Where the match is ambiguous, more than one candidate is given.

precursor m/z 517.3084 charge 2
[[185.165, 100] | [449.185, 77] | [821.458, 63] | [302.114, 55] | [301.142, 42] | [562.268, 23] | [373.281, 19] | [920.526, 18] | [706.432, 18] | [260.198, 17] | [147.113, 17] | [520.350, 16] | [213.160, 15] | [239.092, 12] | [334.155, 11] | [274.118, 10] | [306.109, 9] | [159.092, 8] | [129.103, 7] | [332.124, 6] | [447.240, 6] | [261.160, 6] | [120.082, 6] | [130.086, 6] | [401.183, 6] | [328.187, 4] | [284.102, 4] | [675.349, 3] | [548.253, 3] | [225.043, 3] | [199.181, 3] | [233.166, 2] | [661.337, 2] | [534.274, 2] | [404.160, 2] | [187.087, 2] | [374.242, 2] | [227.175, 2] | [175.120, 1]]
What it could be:
* LVDWFLLK (confident, 99%)
Mods: none | Chemical formula: C53H80N10O11 | Theoretical neutral mass: 1032.6008 Da | Backbone bonds with an ion: 7 of 7 | Protein match: Glutathione S-transferase family protein (BruAb2_0984, Q576S1) | Observed mass: 1032.602 Da | Residues whose order the peaks leave open: none
Interpreted peaks:
mz,ion
147.113,y1
260.198,y2
373.281,y3
520.350,y4
706.432,y5
821.458,y6
920.526,y7
213.160,b2
328.187,b3
661.337,b5
129.103,y1-H2O
130.086,y1-NH3
185.165,a2
199.181,int LL-CO
227.175,int LL
233.166,int FL-CO
261.160,int FL
274.118,int DW-CO
302.114,int DW
334.155,int WF
374.242,int FLL
401.183,int VDW
447.240,int WFL
449.185,int DWF
548.253,int VDWF
562.268,int DWFL
120.082,Imm-F
159.092,Imm-W

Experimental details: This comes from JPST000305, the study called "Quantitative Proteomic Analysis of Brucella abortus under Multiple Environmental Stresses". Sampled organism(s): Brucella abortus. Brucella abortus was exposed for 3 h to seven single stresses (serum, nutrient starvation, acid/heat/salt/osmotic, peroxide/nitric oxide, oxygen deficiency, iron limitation, polymyxin B) and a combined multi-stress, then compared with a control grown in tryptic soy broth. Label-free proteomics quantified the proteome changes, with two biological and two technical replicates per condition. Recorded for this sample: strain: 104-M; material: cells. Peptides were generated by digestion with trypsin. Acquisition instrument: Q Exactive.